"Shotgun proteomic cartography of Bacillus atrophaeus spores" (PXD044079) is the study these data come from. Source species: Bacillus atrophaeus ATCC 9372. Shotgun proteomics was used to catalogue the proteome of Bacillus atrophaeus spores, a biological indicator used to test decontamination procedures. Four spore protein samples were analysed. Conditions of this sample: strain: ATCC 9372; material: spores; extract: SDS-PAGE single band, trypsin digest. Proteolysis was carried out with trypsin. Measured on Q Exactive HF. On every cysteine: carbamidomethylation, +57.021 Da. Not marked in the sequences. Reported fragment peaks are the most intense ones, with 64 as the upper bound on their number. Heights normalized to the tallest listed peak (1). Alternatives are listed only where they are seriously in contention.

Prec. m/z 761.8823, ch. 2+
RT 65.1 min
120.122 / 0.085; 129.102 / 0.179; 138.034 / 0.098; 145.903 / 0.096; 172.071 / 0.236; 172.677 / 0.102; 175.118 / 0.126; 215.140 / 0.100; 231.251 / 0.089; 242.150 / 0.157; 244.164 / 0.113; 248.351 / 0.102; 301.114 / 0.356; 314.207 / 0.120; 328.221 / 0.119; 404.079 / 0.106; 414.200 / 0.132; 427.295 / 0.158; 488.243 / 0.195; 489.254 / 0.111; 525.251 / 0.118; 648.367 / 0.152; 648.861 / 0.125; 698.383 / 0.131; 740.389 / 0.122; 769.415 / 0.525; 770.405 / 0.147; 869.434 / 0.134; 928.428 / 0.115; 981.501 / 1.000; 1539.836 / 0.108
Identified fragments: [(175.118, "y1 +R"), (488.243, "y4 +PSE"), (698.383, "y6 +PL"), (769.415, "y7 +A"), (981.501, "y9 +PD"), (172.071, "b2 +NG"), (301.114, "b3 +E"), (414.200, "b4 +L"), (242.150, "int. LQ")]
Top hit: NGELQPDAPLPSER
Chance of being right: 0.99
Modifications: none; Chemical formula: C64H103N19O24; Error: +5.1 ppm; Bonds covered: 8 of 13; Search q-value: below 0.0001; Organism: Bacillus atrophaeus